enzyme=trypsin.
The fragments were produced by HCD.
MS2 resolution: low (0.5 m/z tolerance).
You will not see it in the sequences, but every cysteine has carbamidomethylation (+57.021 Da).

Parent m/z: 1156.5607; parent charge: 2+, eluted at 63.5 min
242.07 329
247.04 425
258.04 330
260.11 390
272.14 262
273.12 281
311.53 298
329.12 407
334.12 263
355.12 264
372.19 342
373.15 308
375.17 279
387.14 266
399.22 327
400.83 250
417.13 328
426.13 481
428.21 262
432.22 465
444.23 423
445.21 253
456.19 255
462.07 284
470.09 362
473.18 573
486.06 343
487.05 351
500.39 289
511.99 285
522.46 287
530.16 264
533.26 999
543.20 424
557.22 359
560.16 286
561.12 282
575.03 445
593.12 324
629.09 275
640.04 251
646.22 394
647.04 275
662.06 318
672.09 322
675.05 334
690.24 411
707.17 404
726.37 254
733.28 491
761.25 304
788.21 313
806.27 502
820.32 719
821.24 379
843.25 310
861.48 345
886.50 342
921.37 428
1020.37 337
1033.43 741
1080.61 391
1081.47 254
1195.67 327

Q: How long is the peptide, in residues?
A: Length: 22 residues.

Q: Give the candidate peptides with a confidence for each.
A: MDSTSANVDVPDFLSSLTGDIK (confidence 90%)

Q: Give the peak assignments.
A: {"260.11": "y2", "375.17": "y3", "432.22": "y4", "533.26": "y5", "646.22": "y6", "733.28": "y7", "820.32": "y8", "1080.61": "y10", "1195.67": "y11", "1033.43": "y20^2", "247.04": "b2", "334.12": "b3", "593.12": "b6", "707.17": "b7", "806.27": "b8", "921.37": "b9", "1020.37": "b10", "417.13": "b4-H2O", "821.24": "y8 M+1", "1081.47": "y10 M+1"}

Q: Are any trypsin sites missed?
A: The peptide contains none.

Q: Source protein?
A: Glutamyl-tRNA(Gln) amidotransferase subunit A (gatA, O06491), residues 236 to 257.